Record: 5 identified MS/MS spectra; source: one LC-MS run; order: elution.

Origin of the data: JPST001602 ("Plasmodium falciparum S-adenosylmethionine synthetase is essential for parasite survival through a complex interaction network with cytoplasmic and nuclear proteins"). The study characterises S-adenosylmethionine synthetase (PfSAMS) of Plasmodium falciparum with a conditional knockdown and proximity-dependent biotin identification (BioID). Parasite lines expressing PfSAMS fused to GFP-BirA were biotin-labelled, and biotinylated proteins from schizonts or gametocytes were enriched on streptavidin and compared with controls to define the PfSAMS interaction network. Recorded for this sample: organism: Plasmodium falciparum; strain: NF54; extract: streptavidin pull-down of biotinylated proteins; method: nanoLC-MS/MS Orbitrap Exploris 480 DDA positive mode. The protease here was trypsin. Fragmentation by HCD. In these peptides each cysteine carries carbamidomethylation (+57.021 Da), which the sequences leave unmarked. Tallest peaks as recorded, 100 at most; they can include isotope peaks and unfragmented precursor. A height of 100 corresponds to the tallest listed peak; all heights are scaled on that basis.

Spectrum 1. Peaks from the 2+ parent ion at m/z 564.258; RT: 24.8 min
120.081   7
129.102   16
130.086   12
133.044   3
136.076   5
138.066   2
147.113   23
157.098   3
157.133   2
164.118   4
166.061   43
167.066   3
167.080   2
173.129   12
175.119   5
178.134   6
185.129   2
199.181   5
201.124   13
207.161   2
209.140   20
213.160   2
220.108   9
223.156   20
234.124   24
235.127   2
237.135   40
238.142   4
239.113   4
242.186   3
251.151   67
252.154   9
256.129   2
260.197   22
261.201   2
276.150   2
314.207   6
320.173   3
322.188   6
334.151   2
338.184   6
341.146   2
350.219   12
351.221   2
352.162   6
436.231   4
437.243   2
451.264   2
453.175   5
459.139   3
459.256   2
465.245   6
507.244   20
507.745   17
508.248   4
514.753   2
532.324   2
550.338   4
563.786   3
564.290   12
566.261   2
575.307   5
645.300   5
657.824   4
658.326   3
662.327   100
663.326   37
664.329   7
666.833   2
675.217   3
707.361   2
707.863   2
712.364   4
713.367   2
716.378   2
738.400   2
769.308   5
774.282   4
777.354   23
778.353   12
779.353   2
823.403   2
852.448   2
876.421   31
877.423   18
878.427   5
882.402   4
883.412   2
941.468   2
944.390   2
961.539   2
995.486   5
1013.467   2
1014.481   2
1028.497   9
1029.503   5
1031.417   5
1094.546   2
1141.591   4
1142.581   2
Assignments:
mz,ion
147.113,y1 +K
260.197,y2 +L
738.400,y6
852.448,y7 +N
129.102,y1-H2O
130.086,y1-NH3
242.186,y2-H2O
133.044,a1
136.076,imm(Y)
261.201,y2 isotope
Call: CDNSYDLLK [0.90]
Elemental formula: C47H74N12O18S | Theoretical neutral mass: 1126.4965 Da | Order not shown by the fragments: C1-D2, S4-L7
Probable co-eluting peptide: LHVDPENFR [z=2] - y1 175.119, b2 251.151, y2 322.188, b3 350.219, y3 436.231, b4 465.245, y5 662.327, y6 777.354, y7 876.421

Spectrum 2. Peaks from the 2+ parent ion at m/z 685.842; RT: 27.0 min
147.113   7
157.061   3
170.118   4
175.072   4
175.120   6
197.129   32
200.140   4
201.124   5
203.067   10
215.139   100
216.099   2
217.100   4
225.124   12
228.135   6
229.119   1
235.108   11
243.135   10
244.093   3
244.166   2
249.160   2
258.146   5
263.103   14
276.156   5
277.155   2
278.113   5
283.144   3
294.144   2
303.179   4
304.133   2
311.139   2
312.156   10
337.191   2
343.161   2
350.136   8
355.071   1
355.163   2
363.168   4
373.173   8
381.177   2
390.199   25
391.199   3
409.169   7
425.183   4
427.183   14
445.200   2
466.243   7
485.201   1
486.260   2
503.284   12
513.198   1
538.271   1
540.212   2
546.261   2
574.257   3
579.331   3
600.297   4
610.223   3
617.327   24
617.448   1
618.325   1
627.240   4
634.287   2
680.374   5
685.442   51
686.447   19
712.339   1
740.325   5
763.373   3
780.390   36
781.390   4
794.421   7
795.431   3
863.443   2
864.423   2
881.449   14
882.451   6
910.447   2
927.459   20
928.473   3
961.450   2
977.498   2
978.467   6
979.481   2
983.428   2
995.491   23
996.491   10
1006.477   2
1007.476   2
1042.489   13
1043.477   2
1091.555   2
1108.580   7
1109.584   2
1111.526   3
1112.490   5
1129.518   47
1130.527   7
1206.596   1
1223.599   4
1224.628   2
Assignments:
mz,ion
175.120,y1 +R
303.179,y2 +Q
466.243,y3 +Y
579.331,y4 +L
680.374,y5 +T
794.421,y6 +N
881.449,y7 +S
995.491,y8 +N
1108.580,y9 +I
1223.599,y10 +D
263.103,b2 +FD
863.443,y7-H2O
864.423,y7-NH3
978.467,y8-NH3
1091.555,y9-NH3
235.108,a2
795.431,y6 isotope
882.451,y7 isotope
996.491,y8 isotope
1109.584,y9 isotope
Call: FDINSNTLYQR [0.99]
Elemental formula: C60H91N17O20 | Theoretical neutral mass: 1369.6626 Da | Order not shown by the fragments: none

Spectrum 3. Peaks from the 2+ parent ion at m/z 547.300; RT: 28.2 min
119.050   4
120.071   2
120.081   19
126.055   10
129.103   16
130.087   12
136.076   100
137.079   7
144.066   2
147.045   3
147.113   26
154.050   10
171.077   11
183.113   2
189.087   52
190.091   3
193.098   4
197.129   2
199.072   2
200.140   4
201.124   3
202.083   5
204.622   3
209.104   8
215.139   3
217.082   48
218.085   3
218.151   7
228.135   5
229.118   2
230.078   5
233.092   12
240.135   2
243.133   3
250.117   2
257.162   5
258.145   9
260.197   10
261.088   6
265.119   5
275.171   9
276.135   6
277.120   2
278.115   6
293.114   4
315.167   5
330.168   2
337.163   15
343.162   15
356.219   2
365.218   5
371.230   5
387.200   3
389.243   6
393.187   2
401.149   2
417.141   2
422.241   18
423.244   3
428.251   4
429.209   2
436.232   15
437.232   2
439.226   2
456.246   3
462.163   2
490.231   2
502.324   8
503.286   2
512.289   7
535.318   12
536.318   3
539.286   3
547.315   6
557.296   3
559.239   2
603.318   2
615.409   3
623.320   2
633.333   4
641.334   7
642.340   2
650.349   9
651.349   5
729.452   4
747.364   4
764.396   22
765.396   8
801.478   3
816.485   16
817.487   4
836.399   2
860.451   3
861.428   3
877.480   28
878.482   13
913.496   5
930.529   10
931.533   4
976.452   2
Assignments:
mz,ion
147.113,y1 +K
260.197,y2 +L
389.243,y3 +E
502.324,y4 +L
615.409,y5 +I
729.452,y6 +N
816.485,y7 +S
930.529,y8 +N
278.115,b2 +YN
129.103,y1-H2O
130.087,y1-NH3
371.230,y3-H2O
913.496,y8-NH3
261.088,b2-NH3
462.163,b4-NH3
250.117,a2
315.167,SNI internal
356.219,ILE internal
428.251,SNIL internal
429.209,NSNI internal
136.076,imm(Y)
137.079,imm(Y) isotope
817.487,y7 isotope
931.533,y8 isotope
Call: YNSNILELK [0.99]
Elemental formula: C49H80N12O16 | Theoretical neutral mass: 1092.5815 Da | Order not shown by the fragments: none
Probable co-eluting peptide: SELNDIFQK [z=2] - b2 217.082, y2 275.171, b3 330.168, y3 422.241, b5 559.239, y5 650.349, y6 764.396, y7 877.480

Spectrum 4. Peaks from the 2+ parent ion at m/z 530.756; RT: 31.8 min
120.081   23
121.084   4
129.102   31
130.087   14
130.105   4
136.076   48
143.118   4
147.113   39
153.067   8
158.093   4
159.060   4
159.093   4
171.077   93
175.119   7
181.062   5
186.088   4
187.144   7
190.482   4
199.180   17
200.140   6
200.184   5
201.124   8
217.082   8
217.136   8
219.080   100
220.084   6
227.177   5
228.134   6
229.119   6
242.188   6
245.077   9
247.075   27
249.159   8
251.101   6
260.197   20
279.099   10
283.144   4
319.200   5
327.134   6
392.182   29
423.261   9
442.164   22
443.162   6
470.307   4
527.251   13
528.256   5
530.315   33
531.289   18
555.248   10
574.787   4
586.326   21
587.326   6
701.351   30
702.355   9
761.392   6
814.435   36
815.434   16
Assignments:
mz,ion
147.113,y1 +K
260.197,y2 +I
423.261,y3 +Y
586.326,y4 +Y
701.351,y5 +D
814.435,y6 +L
247.075,b2 +DM
129.102,y1-H2O
130.087,y1-NH3
242.188,y2-H2O
219.080,a2
201.124,LD-CO internal
229.119,LD internal
251.101,DY-CO internal
279.099,DY internal
327.134,YY internal
392.182,LDY internal
442.164,DYY internal
555.248,LDYY internal
136.076,imm(Y)
130.105,y1-H2O isotope
220.084,a2 isotope
587.326,y4 isotope
702.355,y5 isotope
815.434,y6 isotope
Call: DMLDYYIK [0.99]
Elemental formula: C49H73N9O15S | Theoretical neutral mass: 1059.4947 Da | Order not shown by the fragments: D1-M2

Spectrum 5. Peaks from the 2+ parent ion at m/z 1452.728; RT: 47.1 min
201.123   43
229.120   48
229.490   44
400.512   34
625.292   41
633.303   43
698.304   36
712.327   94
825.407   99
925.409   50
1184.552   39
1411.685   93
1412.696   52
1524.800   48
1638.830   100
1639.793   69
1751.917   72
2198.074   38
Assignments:
mz,ion
625.292,y5
712.327,y6 +S
825.407,y7 +L
1184.552,y10 +DMI
1411.685,y12 +NI
1524.800,y13 +I
1638.830,y14 +N
1751.917,y15 +L
229.120,b2 +DI
201.123,a2
698.304,PNDEEL internal
1412.696,y12 isotope
Call: DIINPNDEELLNINIDMILSSNYNK [0.90]
Elemental formula: C125H202N32O45S | Theoretical neutral mass: 2903.4223 Da | Order not shown by the fragments: D1-I2, I3-L10, N14-I15, D16-I18, S21-K25